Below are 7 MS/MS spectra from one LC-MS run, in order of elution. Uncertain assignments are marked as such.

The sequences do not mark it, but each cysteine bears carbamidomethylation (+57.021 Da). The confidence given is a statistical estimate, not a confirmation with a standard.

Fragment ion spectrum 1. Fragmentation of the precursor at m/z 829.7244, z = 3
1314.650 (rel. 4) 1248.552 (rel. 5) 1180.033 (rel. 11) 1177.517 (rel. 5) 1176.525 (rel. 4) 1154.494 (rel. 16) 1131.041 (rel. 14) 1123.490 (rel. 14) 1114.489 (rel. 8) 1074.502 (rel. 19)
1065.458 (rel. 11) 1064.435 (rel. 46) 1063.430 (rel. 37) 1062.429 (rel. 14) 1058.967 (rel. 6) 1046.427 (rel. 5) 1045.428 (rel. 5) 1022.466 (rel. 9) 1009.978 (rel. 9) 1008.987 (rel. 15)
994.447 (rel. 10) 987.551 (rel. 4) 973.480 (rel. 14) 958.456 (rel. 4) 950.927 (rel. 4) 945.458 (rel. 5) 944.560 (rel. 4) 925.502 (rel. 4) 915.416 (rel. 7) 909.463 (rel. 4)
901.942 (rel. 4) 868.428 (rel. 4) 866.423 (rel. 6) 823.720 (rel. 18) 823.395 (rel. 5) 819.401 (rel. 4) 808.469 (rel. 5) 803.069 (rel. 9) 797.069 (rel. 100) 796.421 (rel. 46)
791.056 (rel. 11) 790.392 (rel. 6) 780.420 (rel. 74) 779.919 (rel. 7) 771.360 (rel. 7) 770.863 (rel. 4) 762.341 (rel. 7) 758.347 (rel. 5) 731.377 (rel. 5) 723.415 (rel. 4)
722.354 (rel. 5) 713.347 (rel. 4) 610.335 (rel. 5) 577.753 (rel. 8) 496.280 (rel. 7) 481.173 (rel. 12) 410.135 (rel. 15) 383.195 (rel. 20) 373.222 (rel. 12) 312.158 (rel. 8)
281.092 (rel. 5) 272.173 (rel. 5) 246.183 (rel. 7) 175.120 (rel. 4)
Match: KLEESASFESLSPSSRPDS[Phospho]PTR, probability 70% / KLEESASFESLS[Phospho]PSSRPDSPTR, probability 5% / KLEESASFESLSPSS[Phospho]RPDSPTR, probability 5% / KLEESASFESLSPS[Phospho]SRPDSPTR, probability 5%
Positional isomers that this scan does not fully resolve.
Taxon: Mus musculus
Measured neutral mass: 2486.151 Da
Assignments, taking the likeliest candidate: parent-H3PO4^3 = 797.069 | y20-H3PO4^2 = 1074.502 | parent-H2O^3 = 823.720 | b19-H3PO4^2 = 1008.987 | y20^2 = 1123.490 | y21-H3PO4^2 = 1131.041 | y3 = 373.222 | y21^2 = 1180.033 | y18^2 = 994.447 | y19-H3PO4^2 = 1009.978 | y20-H2O^2 = 1114.489 | y16^2 = 915.416 | y19^2 = 1058.967 | y16-H3PO4^2 = 866.423 | y11-H2O = 1248.552 | y18-H3PO4^2 = 945.458 | y1 = 175.120 | y17^2 = 950.927 | b16^2 = 868.428 | y17-H3PO4^2 = 901.942

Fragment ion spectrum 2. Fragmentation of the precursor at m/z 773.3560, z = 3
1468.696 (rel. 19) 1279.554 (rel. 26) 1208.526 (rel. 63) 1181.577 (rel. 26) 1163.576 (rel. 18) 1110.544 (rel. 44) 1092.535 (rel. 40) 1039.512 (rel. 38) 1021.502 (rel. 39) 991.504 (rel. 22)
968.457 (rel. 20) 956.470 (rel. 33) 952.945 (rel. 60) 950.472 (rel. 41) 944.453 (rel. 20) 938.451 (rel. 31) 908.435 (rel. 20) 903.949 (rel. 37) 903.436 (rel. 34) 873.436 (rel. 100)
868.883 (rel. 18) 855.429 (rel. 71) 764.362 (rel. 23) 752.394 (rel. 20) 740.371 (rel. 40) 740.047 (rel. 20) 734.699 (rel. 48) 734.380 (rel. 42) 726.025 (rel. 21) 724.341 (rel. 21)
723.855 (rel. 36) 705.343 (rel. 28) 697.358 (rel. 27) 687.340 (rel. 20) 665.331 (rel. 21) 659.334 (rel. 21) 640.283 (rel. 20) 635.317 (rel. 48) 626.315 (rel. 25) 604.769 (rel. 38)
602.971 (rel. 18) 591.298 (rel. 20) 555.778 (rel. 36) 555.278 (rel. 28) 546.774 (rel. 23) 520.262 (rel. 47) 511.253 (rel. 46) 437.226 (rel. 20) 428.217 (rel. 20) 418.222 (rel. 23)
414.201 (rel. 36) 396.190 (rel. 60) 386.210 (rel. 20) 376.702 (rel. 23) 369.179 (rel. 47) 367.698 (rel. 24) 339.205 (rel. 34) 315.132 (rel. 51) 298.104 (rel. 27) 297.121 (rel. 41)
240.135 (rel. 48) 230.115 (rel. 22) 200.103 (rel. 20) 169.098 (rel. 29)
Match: IDGPQGLASEACSWGPELSMGR, probability 60%
Measured neutral mass: 2317.046 Da
Assignments: b5 = 511.253 | b8-H2O = 734.380 | b10-H2O = 950.472 | b11-H2O = 1021.502 | b11 = 1039.512 | y11 = 1279.554 | b10 = 968.457 | y11^2 = 640.283 | b8 = 752.394

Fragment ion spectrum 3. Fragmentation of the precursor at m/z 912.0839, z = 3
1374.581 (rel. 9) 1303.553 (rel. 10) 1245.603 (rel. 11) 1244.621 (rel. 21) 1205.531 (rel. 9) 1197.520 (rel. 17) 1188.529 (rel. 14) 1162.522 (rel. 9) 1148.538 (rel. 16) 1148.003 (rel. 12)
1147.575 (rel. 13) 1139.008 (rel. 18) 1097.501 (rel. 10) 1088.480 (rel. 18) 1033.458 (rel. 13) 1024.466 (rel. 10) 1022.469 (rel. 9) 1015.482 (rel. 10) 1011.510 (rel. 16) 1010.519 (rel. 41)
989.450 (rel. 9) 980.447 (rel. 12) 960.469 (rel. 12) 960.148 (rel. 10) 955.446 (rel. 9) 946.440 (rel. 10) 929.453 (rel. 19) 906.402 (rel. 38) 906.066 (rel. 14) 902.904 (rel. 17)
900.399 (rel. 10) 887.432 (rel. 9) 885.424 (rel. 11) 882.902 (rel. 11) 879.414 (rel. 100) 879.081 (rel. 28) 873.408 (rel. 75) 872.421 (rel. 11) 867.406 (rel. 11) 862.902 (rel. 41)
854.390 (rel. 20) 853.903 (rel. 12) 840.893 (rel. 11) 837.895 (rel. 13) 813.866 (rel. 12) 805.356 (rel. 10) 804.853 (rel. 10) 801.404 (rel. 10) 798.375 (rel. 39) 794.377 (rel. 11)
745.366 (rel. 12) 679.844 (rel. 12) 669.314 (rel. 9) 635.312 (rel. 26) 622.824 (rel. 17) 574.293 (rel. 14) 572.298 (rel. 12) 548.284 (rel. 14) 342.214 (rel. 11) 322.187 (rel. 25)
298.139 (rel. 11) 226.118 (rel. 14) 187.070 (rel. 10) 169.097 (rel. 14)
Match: KNVTESS[Phospho]SFSGGDNPHVLYSPEFR, probability 45% / KNVTESSS[Phospho]FSGGDNPHVLYSPEFR, probability 35% / KNVTES[Phospho]SSFSGGDNPHVLYSPEFR, probability 10%
Positional isomers that this scan does not fully resolve.
Taxon: Mus musculus
Measured neutral mass: 2733.230 Da
Assignments, taking the likeliest candidate: parent-H3PO4^3 = 879.414 | y8 = 1010.519 | y6 = 798.375 | parent-NH3^3 = 906.402 | y5 = 635.312 | y2 = 322.187 | y10 = 1244.621 | y10^2 = 622.824 | y16-NH3^2 = 902.904 | parent-H2O^3 = 906.066 | y3^2 = 226.118 | y4 = 548.284 | y9^2 = 574.293 | y15^2 = 837.895 | y9 = 1147.575 | y21-H3PO4^2 = 1148.003 | b5 = 572.298 | b16-H3PO4^2 = 813.866 | y11^2 = 679.844 | b3 = 342.214 | y14^2 = 794.377 | y20-H3PO4^2 = 1097.501 | y17-NH3^2 = 946.440 | y23^2 = 1303.553 | y18-H3PO4^2 = 989.450

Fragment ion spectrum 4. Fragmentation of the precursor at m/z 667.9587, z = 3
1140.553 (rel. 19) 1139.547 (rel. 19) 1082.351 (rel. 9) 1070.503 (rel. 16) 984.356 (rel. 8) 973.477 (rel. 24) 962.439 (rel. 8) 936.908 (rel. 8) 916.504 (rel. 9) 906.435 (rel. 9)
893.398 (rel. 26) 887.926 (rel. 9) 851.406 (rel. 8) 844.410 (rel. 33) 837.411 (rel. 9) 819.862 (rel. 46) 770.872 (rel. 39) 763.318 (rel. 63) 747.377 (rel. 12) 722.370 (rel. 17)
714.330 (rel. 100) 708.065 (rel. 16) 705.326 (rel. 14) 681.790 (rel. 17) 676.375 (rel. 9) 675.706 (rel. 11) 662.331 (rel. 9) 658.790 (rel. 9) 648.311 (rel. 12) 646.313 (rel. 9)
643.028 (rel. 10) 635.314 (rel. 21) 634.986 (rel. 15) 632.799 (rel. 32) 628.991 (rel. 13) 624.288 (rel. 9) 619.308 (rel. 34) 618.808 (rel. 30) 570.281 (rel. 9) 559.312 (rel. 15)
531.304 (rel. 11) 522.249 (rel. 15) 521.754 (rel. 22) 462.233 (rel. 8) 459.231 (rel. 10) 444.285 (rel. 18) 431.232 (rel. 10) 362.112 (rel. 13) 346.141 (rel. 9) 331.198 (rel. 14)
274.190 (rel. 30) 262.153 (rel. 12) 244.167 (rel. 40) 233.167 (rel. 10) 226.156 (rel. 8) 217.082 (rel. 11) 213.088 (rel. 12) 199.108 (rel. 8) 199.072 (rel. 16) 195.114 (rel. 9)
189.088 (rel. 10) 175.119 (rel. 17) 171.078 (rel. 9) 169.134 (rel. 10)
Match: ESFLYRS[Phospho]DSDYDLSPK, probability 50% / ESFLYRSDS[Phospho]DYDLSPK, probability 50%
Positional isomers that this scan does not fully resolve.
Measured neutral mass: 2000.854 Da
Assignments, taking the likeliest candidate: y12-H3PO4^2 = 714.330 | y12^2 = 763.318 | y13^2 = 819.862 | y2 = 244.167 | y13-H3PO4^2 = 770.872 | y14-H3PO4^2 = 844.410 | y11-H3PO4^2 = 632.799 | y14^2 = 893.398 | y4 = 444.285 | y11^2 = 681.790 | y6 = 722.370 | b2-H2O = 199.072 | y5 = 559.312 | y3 = 331.198 | b2 = 217.082 | a2 = 189.088 | b4-H2O = 459.231 | y15-H3PO4^2 = 887.926 | y7 = 837.411 | y8-H2O = 906.435 | b3-H2O = 346.141 | y2-H2O = 226.156 | y15^2 = 936.908

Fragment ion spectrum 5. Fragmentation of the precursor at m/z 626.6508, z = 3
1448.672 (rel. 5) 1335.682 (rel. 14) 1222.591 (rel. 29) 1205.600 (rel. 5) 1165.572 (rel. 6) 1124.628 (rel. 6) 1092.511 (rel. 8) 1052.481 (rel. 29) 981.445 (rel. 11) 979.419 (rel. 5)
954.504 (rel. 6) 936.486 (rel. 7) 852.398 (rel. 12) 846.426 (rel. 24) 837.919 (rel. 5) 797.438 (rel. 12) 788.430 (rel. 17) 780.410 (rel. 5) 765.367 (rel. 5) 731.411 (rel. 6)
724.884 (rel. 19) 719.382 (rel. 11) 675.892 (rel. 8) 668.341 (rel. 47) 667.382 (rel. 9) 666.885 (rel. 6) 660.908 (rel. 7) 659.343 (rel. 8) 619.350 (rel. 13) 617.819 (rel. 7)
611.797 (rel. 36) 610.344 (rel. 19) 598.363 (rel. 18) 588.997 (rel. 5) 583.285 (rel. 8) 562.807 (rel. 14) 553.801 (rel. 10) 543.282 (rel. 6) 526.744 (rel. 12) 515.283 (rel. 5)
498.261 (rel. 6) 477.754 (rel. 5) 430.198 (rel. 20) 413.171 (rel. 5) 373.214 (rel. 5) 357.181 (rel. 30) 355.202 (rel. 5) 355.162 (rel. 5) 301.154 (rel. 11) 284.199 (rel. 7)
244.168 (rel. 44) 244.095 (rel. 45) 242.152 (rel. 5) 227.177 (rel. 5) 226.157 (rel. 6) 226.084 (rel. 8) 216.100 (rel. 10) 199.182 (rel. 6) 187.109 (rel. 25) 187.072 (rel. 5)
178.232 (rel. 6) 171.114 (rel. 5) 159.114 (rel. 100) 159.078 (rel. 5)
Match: SVNEILGLAESS[Phospho]PKEPK, probability 98%
PTMs: phosphorylation on S12
Chemical formula: C78H133N20O31P
Monoisotopic mass: 1876.9183 Da
Taxon: Mus musculus
Measured neutral mass: 1876.931 Da
Order not shown by the fragments: S1-V2, P13-K14, P16-K17
Assignments: a2 = 159.114 | y12^2 = 668.341 | internal NE = 244.095 | y2 = 244.168 | y11^2 = 611.797 | internal NEI = 357.181 | y9 = 1052.481 | y11 = 1222.591 | b2 = 187.109 | y15^2 = 846.426 | b4 = 430.198 | y13^2 = 724.884 | y5 = 598.363 | y11-H3PO4^2 = 562.807 | y12 = 1335.682 | y12-H3PO4^2 = 619.350 | y15-H3PO4^2 = 797.438 | y9^2 = 526.744 | y7 = 852.398 | b3 = 301.154 | y8 = 981.445 | internal NE-CO = 216.100 | y6-H3PO4 = 667.382 | y12-H2O^2 = 659.343 | y13-H3PO4^2 = 675.892 | y10^2 = 583.285 | internal NE-H2O = 226.084 | internal ILG = 284.199 | y10 = 1165.572 | y2-H2O = 226.157 | y9-H3PO4 = 954.504 | b5 = 543.282 | internal IL-CO = 199.182 | internal LG = 171.114 | y9-H3PO4^2 = 477.754 | y15-NH3^2 = 837.919 | y14-H2O^2 = 780.410 | y6 = 765.367 | y4-H2O^2 = 242.152 | y3 = 373.214 | y3-H2O = 355.202 | internal IL = 227.177 | b4-NH3 = 413.171

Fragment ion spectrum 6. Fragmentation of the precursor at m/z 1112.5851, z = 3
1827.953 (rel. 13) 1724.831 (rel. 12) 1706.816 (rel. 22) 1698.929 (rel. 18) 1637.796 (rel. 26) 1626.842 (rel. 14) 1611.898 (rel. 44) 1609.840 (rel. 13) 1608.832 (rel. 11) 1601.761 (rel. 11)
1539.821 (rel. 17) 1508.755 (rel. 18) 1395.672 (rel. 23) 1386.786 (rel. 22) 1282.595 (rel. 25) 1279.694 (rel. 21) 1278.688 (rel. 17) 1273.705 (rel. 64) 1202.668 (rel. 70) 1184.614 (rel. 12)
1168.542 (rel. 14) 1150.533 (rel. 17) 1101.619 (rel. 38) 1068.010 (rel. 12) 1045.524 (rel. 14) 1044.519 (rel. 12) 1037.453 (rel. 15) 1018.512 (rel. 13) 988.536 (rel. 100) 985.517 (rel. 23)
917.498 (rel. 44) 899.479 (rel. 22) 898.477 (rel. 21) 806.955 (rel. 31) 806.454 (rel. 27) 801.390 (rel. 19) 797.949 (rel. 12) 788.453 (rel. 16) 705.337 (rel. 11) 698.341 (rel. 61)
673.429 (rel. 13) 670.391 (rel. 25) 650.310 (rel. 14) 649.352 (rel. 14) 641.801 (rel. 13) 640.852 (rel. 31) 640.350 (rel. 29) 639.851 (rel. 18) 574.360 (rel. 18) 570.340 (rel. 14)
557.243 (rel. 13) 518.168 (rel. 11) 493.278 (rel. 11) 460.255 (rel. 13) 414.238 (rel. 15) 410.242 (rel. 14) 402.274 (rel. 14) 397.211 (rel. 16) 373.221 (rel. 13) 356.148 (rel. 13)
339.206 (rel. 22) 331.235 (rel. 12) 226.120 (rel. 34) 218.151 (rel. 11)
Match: RLSNVSSS[Phospho]GSINLLESPQLATLAEDVTAALAK, probability 30% / RLSNVS[Phospho]SSGSINLLESPQLATLAEDVTAALAK, probability 30% / RLSNVSS[Phospho]SGSINLLESPQLATLAEDVTAALAK, probability 30% / RLS[Phospho]NVSSSGSINLLESPQLATLAEDVTAALAK, probability 5%
Positional isomers that this scan does not fully resolve.
Taxon: Mus musculus
Measured neutral mass: 3334.733 Da
Assignments, taking the likeliest candidate: y10 = 988.536 | y12 = 1202.668 | y13 = 1273.705 | b13^2 = 698.341 | y9 = 917.498 | y16 = 1611.898 | y11 = 1101.619 | internal PQ = 226.120 | y16^2 iso1 = 806.955 | b6-NH3 = 640.350 | y16^2 = 806.454 | b15 = 1637.796 | b12 = 1282.595 | b13 = 1395.672 | internal PQL = 339.206 | y9-H2O = 899.479 | b16-H2O = 1706.816 | y14 = 1386.786 | y17 = 1698.929 | y6 = 574.360 | b14 = 1508.755 | b15-H3PO4 = 1539.821 | b11-H2O = 1150.533 | y8 = 788.453 | internal LSNV = 414.238 | b10-H2O = 1037.453 | b13-H3PO4^2 = 649.352 | internal PQLA = 410.242 | b16-H3PO4 = 1626.842 | y4 = 402.274 | b5 = 570.340 | b11 = 1168.542 | b12^2 = 641.801 | y7 = 673.429 | y16-NH3^2 = 797.949 | y3 = 331.235 | b16 = 1724.831 | b12-H3PO4 = 1184.614 | y2 = 218.151

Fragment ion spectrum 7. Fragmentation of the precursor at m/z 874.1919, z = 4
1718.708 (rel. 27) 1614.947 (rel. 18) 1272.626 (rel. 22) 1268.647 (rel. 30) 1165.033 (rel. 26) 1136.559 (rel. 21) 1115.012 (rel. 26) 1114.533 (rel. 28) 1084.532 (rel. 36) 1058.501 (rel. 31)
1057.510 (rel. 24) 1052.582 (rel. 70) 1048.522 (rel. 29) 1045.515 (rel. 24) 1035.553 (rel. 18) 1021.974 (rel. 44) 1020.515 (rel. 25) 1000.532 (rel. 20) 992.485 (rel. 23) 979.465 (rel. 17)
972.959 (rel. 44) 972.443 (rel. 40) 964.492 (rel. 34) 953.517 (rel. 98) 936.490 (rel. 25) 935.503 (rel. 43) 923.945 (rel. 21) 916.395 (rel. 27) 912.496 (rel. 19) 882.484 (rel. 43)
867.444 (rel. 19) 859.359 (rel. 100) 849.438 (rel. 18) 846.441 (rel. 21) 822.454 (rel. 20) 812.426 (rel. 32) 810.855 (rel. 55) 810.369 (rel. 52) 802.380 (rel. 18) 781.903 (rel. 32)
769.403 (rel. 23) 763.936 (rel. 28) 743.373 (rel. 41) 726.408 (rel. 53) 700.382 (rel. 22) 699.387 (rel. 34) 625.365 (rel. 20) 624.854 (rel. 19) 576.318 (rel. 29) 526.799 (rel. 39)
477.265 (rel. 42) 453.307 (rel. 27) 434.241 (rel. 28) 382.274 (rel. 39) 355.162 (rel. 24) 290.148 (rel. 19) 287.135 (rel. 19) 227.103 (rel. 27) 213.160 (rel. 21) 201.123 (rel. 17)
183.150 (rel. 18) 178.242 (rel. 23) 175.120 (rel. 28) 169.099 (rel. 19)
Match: MPIIQDALAVLTNAVIIPHSGWENS[Phospho]PLQDDR, probability 70% / MPIIQDALAVLTNAVIIPHS[Phospho]GWENSPLQDDR, probability 20%
Positional isomers that this scan does not fully resolve.
Taxon: Mus musculus
Measured neutral mass: 3492.738 Da
Assignments, taking the likeliest candidate: y14^2 = 859.359 | b9 = 953.517 | b10 = 1052.582 | y14-H3PO4^2 = 810.369 | y17^2 = 1021.974 | b9-H2O = 935.503 | b8 = 882.484 | y6 = 743.373 | y16^2 = 972.443 | y1 = 175.120 | y20^2 = 1165.033 | b9-NH3 = 936.490 | b7 = 769.403 | internal TNA = 287.135 | y2 = 290.148 | b10-NH3 = 1035.553

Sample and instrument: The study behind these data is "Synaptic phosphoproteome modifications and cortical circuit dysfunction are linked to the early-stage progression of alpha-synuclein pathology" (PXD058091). The sample material stems from Mus musculus. Sample details: strain: C57; material: sensorimotor cortex homogenate; treatment: alpha-synuclein preformed fibrils; time: 3 months post-injection; extract: phosphopeptide enrichment (PolyMAC). The protease here was trypsin. These are HCD spectra acquired on Orbitrap Fusion Lumos.